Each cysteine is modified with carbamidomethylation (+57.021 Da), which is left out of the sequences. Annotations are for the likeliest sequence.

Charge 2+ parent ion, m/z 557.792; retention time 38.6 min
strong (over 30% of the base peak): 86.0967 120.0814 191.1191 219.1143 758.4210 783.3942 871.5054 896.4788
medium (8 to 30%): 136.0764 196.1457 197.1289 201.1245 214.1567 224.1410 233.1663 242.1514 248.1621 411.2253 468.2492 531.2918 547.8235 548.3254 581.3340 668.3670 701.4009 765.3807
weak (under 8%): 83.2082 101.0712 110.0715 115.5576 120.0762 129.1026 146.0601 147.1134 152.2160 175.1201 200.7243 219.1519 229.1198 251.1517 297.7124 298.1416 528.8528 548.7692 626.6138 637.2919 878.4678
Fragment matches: y1 = 147.11 | y2 = 248.16 | y3 = 411.23 | y4 = 468.25 | y5 = 581.33 | y6 = 668.37 | y7 = 783.39 | y8 = 896.48 | b2 = 219.11 | y1-H2O = 129.10 | y7-H2O = 765.38 | y8-H2O = 878.47 | a2 = 191.12 | internal SI = 201.12 | internal ID = 229.12 | L/I immonium = 86.10 | F immonium = 120.08 | Y immonium = 136.08
Potential peptides:
- AFIDSIGYTK 99%
PTMs: none | Matched intensity: 66% | Bonds covered: 8 of 9 | Order not fixed by the main ion series: A1-F2

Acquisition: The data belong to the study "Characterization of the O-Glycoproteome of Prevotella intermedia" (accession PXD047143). Sample organism: Prevotella intermedia ATCC 25611 = DSM 20706. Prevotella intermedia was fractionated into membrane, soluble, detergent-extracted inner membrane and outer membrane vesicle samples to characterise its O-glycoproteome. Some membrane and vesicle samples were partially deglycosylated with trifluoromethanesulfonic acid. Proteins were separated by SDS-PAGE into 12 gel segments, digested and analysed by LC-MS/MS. The sample: strain: ATCC 25611. The protein sample was treated with trypsin for digestion. The experiment used Orbitrap Fusion Lumos as its mass spectrometer.